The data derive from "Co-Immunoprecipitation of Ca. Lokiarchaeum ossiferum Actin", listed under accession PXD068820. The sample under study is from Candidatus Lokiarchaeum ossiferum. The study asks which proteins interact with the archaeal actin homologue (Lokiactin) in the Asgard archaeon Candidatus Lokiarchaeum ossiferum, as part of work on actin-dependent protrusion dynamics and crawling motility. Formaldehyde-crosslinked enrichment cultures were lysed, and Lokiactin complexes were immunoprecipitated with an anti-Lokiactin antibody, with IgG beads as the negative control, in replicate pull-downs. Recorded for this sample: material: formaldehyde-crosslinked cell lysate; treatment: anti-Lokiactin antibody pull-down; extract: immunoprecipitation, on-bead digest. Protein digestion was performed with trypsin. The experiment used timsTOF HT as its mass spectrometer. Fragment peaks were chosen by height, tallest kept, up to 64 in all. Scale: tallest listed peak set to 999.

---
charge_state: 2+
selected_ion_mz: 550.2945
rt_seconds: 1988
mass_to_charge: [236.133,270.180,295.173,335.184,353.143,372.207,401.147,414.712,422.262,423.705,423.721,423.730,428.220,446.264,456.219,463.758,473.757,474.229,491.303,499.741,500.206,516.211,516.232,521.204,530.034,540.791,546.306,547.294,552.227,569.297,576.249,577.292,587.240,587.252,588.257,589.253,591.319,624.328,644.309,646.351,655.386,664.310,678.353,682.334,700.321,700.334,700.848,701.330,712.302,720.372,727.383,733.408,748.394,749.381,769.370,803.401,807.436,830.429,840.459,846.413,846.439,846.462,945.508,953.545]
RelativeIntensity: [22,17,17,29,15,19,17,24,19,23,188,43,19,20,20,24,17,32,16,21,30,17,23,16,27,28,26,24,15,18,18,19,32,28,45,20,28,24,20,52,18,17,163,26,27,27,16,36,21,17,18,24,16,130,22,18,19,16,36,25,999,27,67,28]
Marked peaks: 591.319: y5, 678.353: y6, 749.381: y7, 846.439: y8, 423.721: y8++, 945.508: y9, 769.370: b8, 414.712: y8-H2O++, 516.211: internal PASEM, 587.252: internal PASEMA
Candidate sequences:
- GPVPASEMALK (very high, 99%)
Elemental formula: C48H82N12O15S; Matched intensity: 57%; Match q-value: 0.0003; Order taken from the database: G1-P2, E7-M8, A9-K11